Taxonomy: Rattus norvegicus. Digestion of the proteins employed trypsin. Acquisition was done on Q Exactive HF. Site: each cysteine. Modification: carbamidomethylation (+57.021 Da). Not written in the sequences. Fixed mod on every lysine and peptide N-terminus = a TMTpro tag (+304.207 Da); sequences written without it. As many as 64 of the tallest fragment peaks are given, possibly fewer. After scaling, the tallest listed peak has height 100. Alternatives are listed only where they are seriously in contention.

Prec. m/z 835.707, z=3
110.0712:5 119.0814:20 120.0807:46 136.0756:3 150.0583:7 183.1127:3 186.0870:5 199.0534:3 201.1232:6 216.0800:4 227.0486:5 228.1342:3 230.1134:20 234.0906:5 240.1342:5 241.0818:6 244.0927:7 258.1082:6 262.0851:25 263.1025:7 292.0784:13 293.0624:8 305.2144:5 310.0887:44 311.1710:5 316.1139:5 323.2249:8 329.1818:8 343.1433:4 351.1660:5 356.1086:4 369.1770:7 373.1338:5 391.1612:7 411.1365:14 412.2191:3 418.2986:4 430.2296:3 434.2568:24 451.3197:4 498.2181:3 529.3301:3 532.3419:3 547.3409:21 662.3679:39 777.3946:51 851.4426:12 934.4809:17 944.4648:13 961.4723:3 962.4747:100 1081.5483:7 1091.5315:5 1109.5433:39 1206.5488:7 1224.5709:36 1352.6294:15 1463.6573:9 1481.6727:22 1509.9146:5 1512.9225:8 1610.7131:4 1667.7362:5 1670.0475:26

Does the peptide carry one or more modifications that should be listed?
No, there is none to report.

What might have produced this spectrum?
ELDDGQFDQEEGVTQVTCM, 99%

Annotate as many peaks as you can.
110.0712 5 n/a
119.0814 20 n/a
120.0807 46 F immonium
136.0756 3 n/a
150.0583 7 y1+
183.1127 3 int VT-H2O
186.0870 5 int GQ
199.0534 3 n/a
201.1232 6 int VT
216.0800 4 n/a
227.0486 5 n/a
228.1342 3 int QV
230.1134 20 int TQ
234.0906 5 int TC-CO
240.1342 5 n/a
241.0818 6 n/a
244.0927 7 int DQ
258.1082 6 int QE
262.0851 25 int TC
263.1025 7 int FD
292.0784 13 y2-H2O+
293.0624 8 n/a
305.2144 5 tag ion
310.0887 44 y2+
311.1710 5 int VTQ-H2O
316.1139 5 int EEG
323.2249 8 n/a
329.1818 8 int VTQ
343.1433 4 n/a
351.1660 5 n/a
356.1086 4 n/a
369.1770 7 n/a
373.1338 5 int DQE
391.1612 7 int QFD
411.1365 14 y3+
412.2191 3 n/a
418.2986 4 n/a
430.2296 3 int TQVT
434.2568 24 b1+
451.3197 4 n/a
498.2181 3 n/a
529.3301 3 b2-H2O+
532.3419 3 n/a
547.3409 21 b2+
662.3679 39 b3+
777.3946 51 b4+
851.4426 12 n/a
934.4809 17 a6+
944.4648 13 b6-H2O+
961.4723 3 n/a
962.4747 100 b6+
1081.5483 7 a7+
1091.5315 5 b7-H2O+
1109.5433 39 b7+
1206.5488 7 b8-H2O+
1224.5709 36 b8+
1352.6294 15 b9+
1463.6573 9 b10-H2O+
1481.6727 22 b10+
1509.9146 5 n/a
1512.9225 8 n/a
1610.7131 4 b11+
1667.7362 5 b12+
1670.0475 26 n/a